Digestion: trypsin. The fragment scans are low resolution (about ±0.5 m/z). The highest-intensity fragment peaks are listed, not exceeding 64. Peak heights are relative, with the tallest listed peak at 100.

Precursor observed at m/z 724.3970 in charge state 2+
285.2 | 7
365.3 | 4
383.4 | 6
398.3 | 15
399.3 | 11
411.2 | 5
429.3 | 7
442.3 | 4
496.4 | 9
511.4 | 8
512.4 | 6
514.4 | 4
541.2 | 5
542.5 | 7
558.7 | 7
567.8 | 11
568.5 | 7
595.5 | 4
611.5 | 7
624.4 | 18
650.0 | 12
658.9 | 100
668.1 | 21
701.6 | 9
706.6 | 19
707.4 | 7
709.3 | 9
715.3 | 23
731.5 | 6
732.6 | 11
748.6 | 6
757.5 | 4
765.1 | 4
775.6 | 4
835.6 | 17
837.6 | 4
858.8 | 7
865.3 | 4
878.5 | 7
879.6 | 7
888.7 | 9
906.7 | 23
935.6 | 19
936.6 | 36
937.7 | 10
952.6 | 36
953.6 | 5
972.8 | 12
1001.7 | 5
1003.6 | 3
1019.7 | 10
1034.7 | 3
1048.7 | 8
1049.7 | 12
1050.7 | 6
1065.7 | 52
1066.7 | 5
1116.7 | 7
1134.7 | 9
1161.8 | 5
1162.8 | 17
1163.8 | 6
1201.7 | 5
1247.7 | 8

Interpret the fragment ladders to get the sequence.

The 2+ precursor at m/z 724.3970 corresponds to a neutral mass of 1446.779 Da.

y series, read from the C-terminus, starting from water plus a proton (19.018):
y ion 383.4: +364.4 = residues left unassigned
y ion 496.4: +113.0 = L/I
y ion 611.5: +115.1 = D
y ion 748.6: +137.1 = H
y ion 835.6: +87.0 = S
y ion 906.7: +71.1 = A
y ion 1019.7: +113.0 = L/I
y ion 1134.7: +115.0 = D
y ion 1247.7: +113.0 = L/I
Spacing between the final y ion and MH+: 200.1 = a mass that would fit A + E, or L/I + S, or T + V

Series: b; read from: N-terminus; start: a proton (1.007):
b ion 429.3: +428.3 = residues left unassigned
b ion 542.5: +113.2 = L/I
b ion 837.6: +295.1 = residues left unassigned
b ion 952.6: +115.0 = D
b ion 1065.7: +113.1 = L/I
b ion 1201.7: +136.0 = residues left unassigned
Gap between the last b ion and the whole peptide (MH+, less water): 228.1 = a mass that would fit D + L/I, or E + V, or M + P, or N + N

These steps get as far as <200.1>LDLASHDL<136.0><228.1>, leaving the gaps open. L = Leu or Ile.

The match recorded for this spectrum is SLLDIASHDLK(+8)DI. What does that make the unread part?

200.1 = SL (calculated 200.116)
136.0 = K(+8) (calculated 136.109)
228.1 = DI (calculated 228.111)
Peptide mass: 1446.781 Da (calculated).

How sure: 99%
Annotated peaks: y3-H2O = 365.3; y3 = 383.4; b4 = 429.3; y4 = 496.4; a5 = 514.4; b5 = 542.5; y10++ = 567.8; b6-H2O = 595.5; y5 = 611.5; y11++ = 624.4; b12++ = 658.9; precursor-H2O++ = 715.3; y6-NH3 = 731.5; y6 = 748.6; y7 = 835.6; b8 = 837.6; y8-H2O = 888.7; y8 = 906.7; b9 = 952.6; b9 isotope = 953.6; y9-H2O = 1001.7; y9 = 1019.7; b10 = 1065.7; b10 isotope = 1066.7; y10-H2O = 1116.7; y10 = 1134.7; b11 = 1201.7; y11 = 1247.7